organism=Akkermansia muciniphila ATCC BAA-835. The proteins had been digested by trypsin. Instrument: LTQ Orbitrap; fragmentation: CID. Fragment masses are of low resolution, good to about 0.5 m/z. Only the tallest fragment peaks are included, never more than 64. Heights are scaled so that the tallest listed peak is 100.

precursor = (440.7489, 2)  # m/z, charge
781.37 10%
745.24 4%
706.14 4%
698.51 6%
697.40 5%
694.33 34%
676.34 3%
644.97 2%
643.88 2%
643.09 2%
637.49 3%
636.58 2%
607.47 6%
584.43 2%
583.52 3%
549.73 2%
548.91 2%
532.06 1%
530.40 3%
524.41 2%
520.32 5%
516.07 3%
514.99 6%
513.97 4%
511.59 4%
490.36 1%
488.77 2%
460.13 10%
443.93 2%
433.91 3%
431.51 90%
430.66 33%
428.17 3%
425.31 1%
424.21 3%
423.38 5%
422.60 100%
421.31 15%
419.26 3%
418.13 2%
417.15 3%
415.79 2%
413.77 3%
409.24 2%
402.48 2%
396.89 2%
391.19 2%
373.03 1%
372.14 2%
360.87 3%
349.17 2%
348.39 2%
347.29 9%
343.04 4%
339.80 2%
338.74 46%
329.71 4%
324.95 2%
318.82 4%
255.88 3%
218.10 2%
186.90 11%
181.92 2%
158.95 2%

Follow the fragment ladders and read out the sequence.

The precursor appears at m/z 440.7489 with charge 2+; its neutral mass is 879.483 Da.

From a start of water plus a proton (19.018), the y ions read from the C-terminal end:
y(n) 421.31: +402.29 = an unresolved gap
y(n) 520.32: +99.01 = V
y(n) 694.33: +174.01 = a mass that would fit S + S
y(n) 781.37: +87.04 = S
Difference between MH+ and the last y ion: 99.12 = V

b ladder as read from the N-terminus, with a proton (1.007) as the base:
b(n) 186.90: +185.89 = a gap (could be W, or A + D, or E + G, or S + V, in either order)
b(n) 460.13: +273.23 = a gap (could be C(+57.02) + L/I, or S + W, in either order)
From the last b ion to the whole peptide (MH+, less water): 402.35 = an unresolved gap

These singly charged ions give only part of the sequence: VS<174.01>V<402.29>.

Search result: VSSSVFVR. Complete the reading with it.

SS accounts for the 174.01 gap (calc. 174.064).
FVR accounts for the 402.29 gap (calc. 402.238).
Calculated mass 879.481 Da; observed 879.483 Da.

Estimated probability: 0.99
Matched peaks: 431.51 precursor-H2O++; 338.74 y6-H2O++; 694.33 y6; 421.31 y3; 186.90 b2; 460.13 b5; 781.37 y7; 520.32 y4; 343.04 b4-H2O; 676.34 y6-H2O; 158.95 a2